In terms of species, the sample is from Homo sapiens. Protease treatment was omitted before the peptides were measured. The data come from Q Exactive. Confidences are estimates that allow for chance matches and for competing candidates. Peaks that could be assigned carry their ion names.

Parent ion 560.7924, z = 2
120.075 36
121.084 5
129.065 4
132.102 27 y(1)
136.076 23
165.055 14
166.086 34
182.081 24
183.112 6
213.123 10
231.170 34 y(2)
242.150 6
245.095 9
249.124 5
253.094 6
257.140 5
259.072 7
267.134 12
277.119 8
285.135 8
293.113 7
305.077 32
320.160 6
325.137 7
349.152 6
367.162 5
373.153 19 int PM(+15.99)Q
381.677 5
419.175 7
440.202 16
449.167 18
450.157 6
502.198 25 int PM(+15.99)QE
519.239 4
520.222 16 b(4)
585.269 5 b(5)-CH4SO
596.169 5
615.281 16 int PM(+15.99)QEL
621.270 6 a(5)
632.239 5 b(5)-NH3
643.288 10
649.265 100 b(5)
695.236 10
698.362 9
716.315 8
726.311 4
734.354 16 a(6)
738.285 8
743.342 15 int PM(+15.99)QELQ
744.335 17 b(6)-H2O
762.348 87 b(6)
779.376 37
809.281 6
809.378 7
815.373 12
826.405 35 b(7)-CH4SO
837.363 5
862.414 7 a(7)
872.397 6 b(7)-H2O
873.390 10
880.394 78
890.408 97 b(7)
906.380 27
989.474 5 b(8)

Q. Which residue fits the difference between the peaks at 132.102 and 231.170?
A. Taking the difference yields 99.068, in agreement with valine (V), residue mass 99.068.

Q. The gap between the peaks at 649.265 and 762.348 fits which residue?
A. Difference 113.083, in line with leucine or isoleucine (L/I) (residue mass 113.084).

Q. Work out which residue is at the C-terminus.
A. Residue: leucine or isoleucine (L/I).

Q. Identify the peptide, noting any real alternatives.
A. FPM(+15.99)QELQVL - 0.98

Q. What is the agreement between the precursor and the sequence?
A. Theory gives m/z 560.7890; the error is then +6.1 ppm.

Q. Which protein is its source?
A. Glutamine and serine-rich protein 1 (QSER1, Q2KHR3), residues 564 to 572.

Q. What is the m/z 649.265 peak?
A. m/z 649.265 is labelled b(5), which refers to the first 5 residues (FPMQE), charge 1+.

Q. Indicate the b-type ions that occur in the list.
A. b4, b5, b6, b7 and b8.